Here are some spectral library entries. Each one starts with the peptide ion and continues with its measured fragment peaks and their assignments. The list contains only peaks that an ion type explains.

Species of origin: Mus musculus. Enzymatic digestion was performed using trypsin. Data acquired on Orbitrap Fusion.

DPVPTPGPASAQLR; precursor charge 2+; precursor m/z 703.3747
155.082; 4 PG internal
171.113; 7 PT-CO internal
175.120; 3 y1
185.092; 6 a2
197.128; 4 PV internal
199.107; 9 PT internal
213.087; 24 b2
294.144; 9 b3-H2O
312.156; 19 b3
371.714; 9 y7++
448.751; 73 y9++
499.274; 6 y10++
547.795; 6 y11++
574.329; 6 y5
742.425; 10 y7
799.445; 17 y8
896.494; 57 y9
997.542; 9 y10
1076.581; 6 y11-H2O
1094.593; 100 y11
1193.661; 4 y12
Confidence in the match: firm

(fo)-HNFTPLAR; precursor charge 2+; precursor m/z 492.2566
120.081; 10 imm F
138.066; 12 a1
158.093; 8 y1-NH3
166.061; 100 b1
175.119; 50 y1
183.149; 7 PL-CO internal
211.144; 9 PL internal
229.130; 9 y2-NH3
246.156; 7 y2
252.109; 36 a2
262.093; 27 b2-H2O
280.104; 88 b2
282.182; 8 PLA internal
399.176; 13 a3
409.160; 7 b3-H2O
427.173; 12 b3
439.267; 23 y4-NH3
456.293; 99 y4
483.254; 43 precursor-H2O++
510.207; 15 b4-H2O
540.319; 4 y5-NH3
557.341; 59 y5
686.397; 7 y6-H2O
704.409; 84 y6
720.342; 5 b6-H2O
801.426; 30 y7-NH3
818.453; 69 y7
Confidence in the match: good